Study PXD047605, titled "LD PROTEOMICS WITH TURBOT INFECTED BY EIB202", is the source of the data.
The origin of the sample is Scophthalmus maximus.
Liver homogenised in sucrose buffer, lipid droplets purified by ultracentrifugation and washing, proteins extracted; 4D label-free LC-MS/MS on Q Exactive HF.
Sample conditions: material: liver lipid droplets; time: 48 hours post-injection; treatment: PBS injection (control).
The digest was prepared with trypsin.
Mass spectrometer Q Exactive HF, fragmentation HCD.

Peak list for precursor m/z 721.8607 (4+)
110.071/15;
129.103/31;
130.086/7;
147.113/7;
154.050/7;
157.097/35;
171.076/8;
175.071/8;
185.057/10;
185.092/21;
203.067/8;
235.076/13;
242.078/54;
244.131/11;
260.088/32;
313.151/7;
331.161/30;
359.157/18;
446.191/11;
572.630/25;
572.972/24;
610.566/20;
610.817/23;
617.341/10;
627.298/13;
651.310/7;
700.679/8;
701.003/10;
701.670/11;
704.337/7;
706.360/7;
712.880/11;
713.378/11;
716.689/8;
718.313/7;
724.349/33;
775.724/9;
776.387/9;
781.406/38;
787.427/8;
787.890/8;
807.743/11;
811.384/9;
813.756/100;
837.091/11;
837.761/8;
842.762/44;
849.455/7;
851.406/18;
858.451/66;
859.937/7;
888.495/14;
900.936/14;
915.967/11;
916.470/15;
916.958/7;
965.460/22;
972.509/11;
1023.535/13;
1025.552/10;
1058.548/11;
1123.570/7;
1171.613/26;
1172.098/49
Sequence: DSGVSPPEATLDPGHSAQLHTAVINQSR [99%]
Intensity explained: 62%
Bond coverage: 14 of 27
Observed mass: 2883.414 Da
Annotation:
imm. H 110.071
internal-GV-CO 129.103
internal-GV 157.097
a2 175.071
b2-H2O 185.057
internal-SP 185.092
b2 203.067
b3-H2O 242.078
internal-SGV 244.131
b3 260.088
a4 331.161
b4 359.157
b5 446.191
y16³⁺ 572.630
y5 617.341
internal-PEATLD 627.298
y13²⁺ 712.880
y13²⁺ iso1 713.378
y14²⁺ 781.406
y23³⁺ 813.756
y24³⁺ 842.762
y16-H2O²⁺ 849.455
y16²⁺ 858.451
y8 888.495
y17²⁺ 915.967
y17²⁺ iso1 916.470
y18²⁺ 972.509
y9 1025.552
y20²⁺ 1058.548
y22²⁺ 1171.613